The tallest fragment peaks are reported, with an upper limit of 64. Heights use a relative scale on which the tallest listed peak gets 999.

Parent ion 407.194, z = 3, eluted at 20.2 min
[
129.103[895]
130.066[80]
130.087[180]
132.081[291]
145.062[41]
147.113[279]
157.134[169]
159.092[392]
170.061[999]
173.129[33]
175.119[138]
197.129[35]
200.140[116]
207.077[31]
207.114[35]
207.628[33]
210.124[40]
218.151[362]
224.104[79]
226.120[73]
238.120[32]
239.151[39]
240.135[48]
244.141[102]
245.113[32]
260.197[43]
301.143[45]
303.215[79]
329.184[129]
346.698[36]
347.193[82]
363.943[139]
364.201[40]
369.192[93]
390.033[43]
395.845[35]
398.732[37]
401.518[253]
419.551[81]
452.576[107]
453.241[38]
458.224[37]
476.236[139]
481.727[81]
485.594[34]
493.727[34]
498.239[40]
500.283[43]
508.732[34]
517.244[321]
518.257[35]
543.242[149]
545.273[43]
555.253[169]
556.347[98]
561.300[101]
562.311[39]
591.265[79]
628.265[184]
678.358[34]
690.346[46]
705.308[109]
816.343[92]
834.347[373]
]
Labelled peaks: 147.11: y1 +K, 218.15: y2 +A, 347.19: y3 +E, 476.24: y4 +E, 591.27: y5 +D, 705.31: y6 +N, 834.35: y7 +E, 481.73: y8 2+ +K, 517.24: y9 2+ +A, 129.10: y1-H2O, 130.09: y1-NH3, 200.14: y2-H2O, 329.18: y3-H2O, 458.22: y4-H2O, 816.34: y7-H2O, 508.73: y9-NH3 2+, 369.19: b3-NH3, 498.24: b4-NH3, 401.52: parent-NH3 3+, 159.09: imm(W)
Best candidate: WAKENDEEAK (confidence 99%)
Monoisotopic mass: 1218.5517 Da
Intensity explained: 50%
Species: Homo sapiens
Residues whose order the peaks leave open: none

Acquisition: The sample was prepared from Homo sapiens. The digesting enzyme was trypsin. Spectra were acquired by HCD fragmentation.